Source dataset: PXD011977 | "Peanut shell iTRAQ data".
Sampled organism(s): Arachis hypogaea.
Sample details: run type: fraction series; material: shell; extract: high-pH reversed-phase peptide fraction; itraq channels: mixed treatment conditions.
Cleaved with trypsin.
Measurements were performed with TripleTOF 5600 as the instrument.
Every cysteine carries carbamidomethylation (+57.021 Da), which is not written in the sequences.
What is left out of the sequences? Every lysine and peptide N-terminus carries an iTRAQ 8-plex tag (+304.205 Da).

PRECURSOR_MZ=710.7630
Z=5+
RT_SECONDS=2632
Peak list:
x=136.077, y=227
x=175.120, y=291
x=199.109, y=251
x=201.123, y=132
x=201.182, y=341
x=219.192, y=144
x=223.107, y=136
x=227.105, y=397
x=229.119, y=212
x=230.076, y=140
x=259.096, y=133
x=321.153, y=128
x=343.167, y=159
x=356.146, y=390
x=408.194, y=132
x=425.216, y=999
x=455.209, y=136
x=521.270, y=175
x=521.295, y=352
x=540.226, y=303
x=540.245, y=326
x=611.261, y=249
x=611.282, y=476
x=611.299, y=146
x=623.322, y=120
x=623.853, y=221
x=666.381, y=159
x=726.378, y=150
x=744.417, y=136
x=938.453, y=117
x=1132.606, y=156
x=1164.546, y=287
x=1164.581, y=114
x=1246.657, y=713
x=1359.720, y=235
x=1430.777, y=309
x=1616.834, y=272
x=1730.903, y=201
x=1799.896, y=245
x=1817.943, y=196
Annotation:
175.12,y(1)+ +R
425.22,y(3)+ +SY
540.25,y(4)+ +N[Deamidated]
611.28,y(5)+ +A
938.45,y(8)+ +EVV
1164.55,y(10)+ +PE
521.30,b(2)+ +TD
1132.61,b(8)+
1246.66,b(9)+ +N
1430.78,b(11)+ +LA
744.42,b(12)++ +G
1616.83,b(13)+ +E
1730.90,b(14)+ +N
1817.94,b(15)+ +S
321.15,y(2)-NH3+
408.19,y(3)-NH3+
1799.90,b(15)-H2O+
199.11,internal-PE-CO
201.12,internal-SI
227.11,internal-PE
229.12,internal-ID
230.08,internal-DN
356.15,internal-PEE
136.08,Imm-Y
Proposed sequence: TDSRPSIANLAGENSIIDNLPEEVVAN[Deamidated]SYR - very likely, 90%
Theoretical neutral mass: 3548.7901 Da
Error: -3.2 ppm
Bonds covered: 14 of 29
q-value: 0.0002
Neutral mass: 3548.779 Da